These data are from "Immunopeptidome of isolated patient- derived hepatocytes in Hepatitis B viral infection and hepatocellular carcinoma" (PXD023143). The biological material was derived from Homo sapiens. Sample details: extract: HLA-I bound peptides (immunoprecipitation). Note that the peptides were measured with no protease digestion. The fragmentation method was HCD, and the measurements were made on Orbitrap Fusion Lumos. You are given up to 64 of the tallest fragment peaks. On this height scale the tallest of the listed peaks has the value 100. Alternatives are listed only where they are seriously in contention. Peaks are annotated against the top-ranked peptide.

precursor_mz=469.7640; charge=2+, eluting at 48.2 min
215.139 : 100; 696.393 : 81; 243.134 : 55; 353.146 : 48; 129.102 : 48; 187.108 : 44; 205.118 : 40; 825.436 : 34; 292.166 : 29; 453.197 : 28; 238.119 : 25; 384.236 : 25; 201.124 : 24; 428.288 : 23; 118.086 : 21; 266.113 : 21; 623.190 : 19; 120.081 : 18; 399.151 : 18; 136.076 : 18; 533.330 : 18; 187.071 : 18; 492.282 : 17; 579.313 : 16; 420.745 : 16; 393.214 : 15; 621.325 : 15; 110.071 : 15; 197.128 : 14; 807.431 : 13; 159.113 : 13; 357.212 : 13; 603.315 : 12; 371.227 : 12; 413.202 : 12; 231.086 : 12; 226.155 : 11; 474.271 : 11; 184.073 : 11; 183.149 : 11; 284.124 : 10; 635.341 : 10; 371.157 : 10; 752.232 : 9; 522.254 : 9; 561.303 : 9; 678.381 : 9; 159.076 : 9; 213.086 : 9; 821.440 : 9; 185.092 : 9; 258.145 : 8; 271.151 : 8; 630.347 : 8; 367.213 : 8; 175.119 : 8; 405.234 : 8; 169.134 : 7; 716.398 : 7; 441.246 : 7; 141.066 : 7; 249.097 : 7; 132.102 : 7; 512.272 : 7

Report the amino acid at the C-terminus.
V = valine.

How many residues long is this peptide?
Residues: 8.

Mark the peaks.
{"y1 +V": 118.09, "y2 +S": 205.12, "y4 +TV": 405.23, "y5 +K": 533.33, "y6 +Y": 696.39, "y7 +E": 825.44, "b2 +LE": 243.13, "b5 +YKT": 635.34, "b7 +VS": 821.44, "y2-18": 187.11, "y6-18": 678.38, "y7-18": 807.43, "b6-18": 716.40, "a2": 215.14, "int(YKT)": 393.21, "int(YKTV)": 492.28, "int(EYKT)": 522.25, "imm(Y)": 136.08}

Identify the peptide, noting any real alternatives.
LEYKTVSV
Confidence: 98%
Lower-ranked matches: none found

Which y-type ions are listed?
y1, y2, y4, y5, y6 and y7.